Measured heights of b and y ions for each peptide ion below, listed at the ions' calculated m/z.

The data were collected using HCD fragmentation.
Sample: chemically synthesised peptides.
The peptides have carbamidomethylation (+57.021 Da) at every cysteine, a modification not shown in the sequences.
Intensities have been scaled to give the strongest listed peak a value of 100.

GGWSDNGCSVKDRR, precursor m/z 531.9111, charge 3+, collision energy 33
115.050 2 b2
166.114 3 y2++
175.119 6 y1
301.130 5 b3
331.220 9 y2
380.725 1 y6++
388.162 1 b4
460.740 1 y7++
489.251 6 y8++
546.272 29 y9++
603.786 25 y10++
647.302 100 y11++
740.341 11 y12++

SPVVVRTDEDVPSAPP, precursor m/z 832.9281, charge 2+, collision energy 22
116.071 3 y1
213.123 100 y2
284.160 7 y3
468.245 20 y5
599.309 4 b11++
726.870 9 b14++
775.396 7 b15++
1197.611 27 b11
1452.733 57 b14

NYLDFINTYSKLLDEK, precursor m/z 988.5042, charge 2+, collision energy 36
147.113 7 y1
276.155 35 y2
278.114 100 b2
391.198 62 b3
504.266 21 y4
506.225 51 b4
617.350 39 y5
653.293 7 b5
745.445 23 y6
832.477 26 y7
995.541 11 y8
1096.589 21 y9
1210.631 49 y10
1323.715 9 y11

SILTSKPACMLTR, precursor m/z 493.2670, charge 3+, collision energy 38
175.119 26 y1
201.123 20 b2
276.167 4 y2
389.251 4 y3
424.710 11 y7++
488.757 4 y8++
520.291 5 y4
532.273 2 y9++
582.797 2 y10++
639.339 2 y11++
680.322 7 y5
751.359 10 y6
848.412 100 y7
976.507 3 y8
1063.539 7 y9
1164.586 2 y10

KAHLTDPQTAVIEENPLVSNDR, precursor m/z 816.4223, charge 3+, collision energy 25
175.119 9 y1
400.717 27 y7++
404.189 4 y3
446.238 6 b8++
457.738 11 y8++
491.221 58 y4
496.762 21 b9++
532.280 90 b10++
581.814 100 b11++
590.289 20 y5
638.356 37 b12++
643.323 8 y11++
666.357 17 b6
702.878 41 b13++
703.373 35 y6
767.399 39 b14++
800.426 97 y7
824.420 30 b15++
872.947 11 b16++
891.455 10 y16++
891.468 10 b8
914.469 39 y8
929.489 13 b17++
979.023 14 b18++
992.516 4 b9
1043.512 28 y9
1063.553 15 b10
1162.621 20 b11
1172.554 44 y10
1275.706 7 b12
1285.638 37 y11
1384.707 9 y12

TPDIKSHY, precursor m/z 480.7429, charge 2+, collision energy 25
182.081 11 y1
199.108 13 b2
314.135 10 b3
319.140 4 y2
324.179 4 y5++
381.693 24 y6++
390.206 24 b7++
406.172 6 y3
427.219 4 b4
430.219 100 y7++
534.267 14 y4
642.346 1 b6
647.351 13 y5
762.378 36 y6
779.405 5 b7
859.431 8 y7

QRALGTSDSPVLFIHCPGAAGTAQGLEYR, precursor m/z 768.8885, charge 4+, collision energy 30
175.119 19 y1
285.167 3 b2
338.182 39 y2
383.198 3 y6++
415.212 8 b8++
458.728 13 b9++
467.225 19 y3
469.288 7 b4
507.254 16 b10++
526.310 5 b5
556.788 9 b11++
580.309 15 y4
613.330 9 b12++
627.357 10 b6
637.330 100 y5
646.328 6 b18+++
686.865 7 b13++
687.351 4 y19+++
714.389 4 b7
765.389 71 y6
811.936 11 b15++
829.416 45 b8
836.426 37 y7
869.443 7 b26+++
891.951 24 b16++
916.448 48 b9
924.446 6 y17++
937.474 11 y8
968.989 15 b18++
980.989 5 y18++
994.495 29 y9
1004.507 30 b19++
1013.501 3 b10
1030.523 3 y19++
1040.026 11 b20++
1065.532 13 y10
1068.536 13 b21++
1079.049 7 y20++
1112.569 12 b11
1154.579 4 b23++
1225.654 6 b12
1290.644 20 y13
1372.722 5 b13
1450.674 3 y14
1485.806 5 b14